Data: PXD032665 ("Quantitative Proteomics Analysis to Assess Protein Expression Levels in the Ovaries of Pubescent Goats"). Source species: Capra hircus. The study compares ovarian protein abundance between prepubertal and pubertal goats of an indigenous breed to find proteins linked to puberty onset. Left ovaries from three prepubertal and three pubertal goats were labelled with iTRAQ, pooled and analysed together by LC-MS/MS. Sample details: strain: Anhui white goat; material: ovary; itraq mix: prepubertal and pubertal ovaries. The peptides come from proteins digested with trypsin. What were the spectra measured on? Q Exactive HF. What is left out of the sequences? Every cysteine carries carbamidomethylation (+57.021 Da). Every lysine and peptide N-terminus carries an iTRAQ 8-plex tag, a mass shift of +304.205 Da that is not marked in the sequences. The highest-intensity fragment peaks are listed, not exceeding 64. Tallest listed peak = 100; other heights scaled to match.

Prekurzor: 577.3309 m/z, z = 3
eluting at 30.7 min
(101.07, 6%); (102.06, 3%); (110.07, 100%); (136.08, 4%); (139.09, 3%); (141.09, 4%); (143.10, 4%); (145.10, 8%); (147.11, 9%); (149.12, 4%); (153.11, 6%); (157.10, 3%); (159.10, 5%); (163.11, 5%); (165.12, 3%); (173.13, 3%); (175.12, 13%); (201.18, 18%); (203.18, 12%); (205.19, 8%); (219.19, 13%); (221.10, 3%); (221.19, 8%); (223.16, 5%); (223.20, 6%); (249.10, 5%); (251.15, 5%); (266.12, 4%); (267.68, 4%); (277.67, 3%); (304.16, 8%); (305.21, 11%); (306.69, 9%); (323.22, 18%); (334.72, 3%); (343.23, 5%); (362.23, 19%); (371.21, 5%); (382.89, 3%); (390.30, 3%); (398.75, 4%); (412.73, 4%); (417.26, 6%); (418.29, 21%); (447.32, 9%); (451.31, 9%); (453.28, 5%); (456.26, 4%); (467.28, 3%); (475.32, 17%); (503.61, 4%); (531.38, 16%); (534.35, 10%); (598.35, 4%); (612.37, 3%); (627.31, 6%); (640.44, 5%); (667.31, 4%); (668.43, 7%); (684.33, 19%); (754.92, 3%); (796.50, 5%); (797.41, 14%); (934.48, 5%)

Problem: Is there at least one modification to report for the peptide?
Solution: Nope.

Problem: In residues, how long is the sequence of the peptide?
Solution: Peptide length = 12 residues.

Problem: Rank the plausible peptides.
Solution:
1. ILHQHLGPPEER (prob. 90%)

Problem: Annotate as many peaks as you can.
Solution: immonium Q (101.07), immonium E (102.06), immonium H (110.07), y1 (175.12), int(LH-CO) (223.16), int(LH) (251.15), int(HQ) (266.12), y2 (304.16), b3++ (334.72), a1 (390.30), b4++ (398.75), b1 (418.29), b5++ (467.28), b2 (531.38), y5 (627.31), a3 (640.44), y6-NH3 (667.31), b3 (668.43), y6 (684.33), b4 (796.50), y7 (797.41), y8 (934.48)